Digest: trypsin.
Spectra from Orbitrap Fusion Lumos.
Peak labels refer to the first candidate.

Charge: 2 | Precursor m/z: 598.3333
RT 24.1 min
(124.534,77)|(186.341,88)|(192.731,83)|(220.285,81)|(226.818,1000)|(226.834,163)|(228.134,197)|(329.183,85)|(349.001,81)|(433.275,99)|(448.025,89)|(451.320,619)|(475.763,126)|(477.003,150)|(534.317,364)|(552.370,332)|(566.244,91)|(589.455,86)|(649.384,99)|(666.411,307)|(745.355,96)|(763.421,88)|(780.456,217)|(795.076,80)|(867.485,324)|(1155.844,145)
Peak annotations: 228.134 is b2, 329.183 is b3, 451.320 is y1, 475.763 is y6-H2O²⁺, 552.370 is y2, 649.384 is y3-NH3, 666.411 is y3, 745.355 is b7, 763.421 is y4-NH3, 780.456 is y4, 867.485 is y5
Potential peptides:
1) LNTSNNTK(tmtpro) (99%)
Modifications: a TMTpro tag on K8
Molecular formula: C43[13C]7H87N13[15N]2O18
Order taken from the database: L1-N2